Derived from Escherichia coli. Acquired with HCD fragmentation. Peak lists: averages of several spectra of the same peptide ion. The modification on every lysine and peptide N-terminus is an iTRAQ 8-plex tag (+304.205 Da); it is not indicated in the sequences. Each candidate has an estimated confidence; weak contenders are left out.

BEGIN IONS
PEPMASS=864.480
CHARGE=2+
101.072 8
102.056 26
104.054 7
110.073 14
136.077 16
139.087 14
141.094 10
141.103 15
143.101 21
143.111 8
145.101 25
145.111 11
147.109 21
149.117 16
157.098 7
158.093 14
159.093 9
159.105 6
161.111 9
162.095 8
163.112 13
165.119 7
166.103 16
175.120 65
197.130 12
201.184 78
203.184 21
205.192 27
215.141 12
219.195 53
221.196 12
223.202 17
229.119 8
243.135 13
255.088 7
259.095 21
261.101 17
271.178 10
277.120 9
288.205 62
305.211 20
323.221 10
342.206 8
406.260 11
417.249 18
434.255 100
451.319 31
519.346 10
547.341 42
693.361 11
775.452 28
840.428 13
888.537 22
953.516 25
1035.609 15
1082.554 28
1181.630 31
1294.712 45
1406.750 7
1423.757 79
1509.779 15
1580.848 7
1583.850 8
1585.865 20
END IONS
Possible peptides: {"ELVELFFEEIR": "99%"}
Modifications: only the fixed ones
Monoisotopic mass: 1726.9448 Da
Share of listed intensity explained: 50%
Backbone bonds with an ion: 9 of 10
From protein: Integration host factor subunit alpha (ihfA, P0A6X7)
Protein's organism: Escherichia coli
Order not shown by the fragments: F7-E8
Fragment assignments:
102.056,immonium E
158.093,y1-NH3
175.120,y1
215.141,int. EL-CO
229.119,int. VE
243.135,int. EL
259.095,int. EE
271.178,y2-NH3
277.120,int. FE
288.205,y2
305.211,tag ion
342.206,int. LVE
406.260,a1
417.249,y3
434.255,b1
519.346,a2
547.341,b2
693.361,y5
775.452,b4
840.428,y6
888.537,b5
953.516,y7
1035.609,b6
1082.554,y8
1181.630,y9
1294.712,y10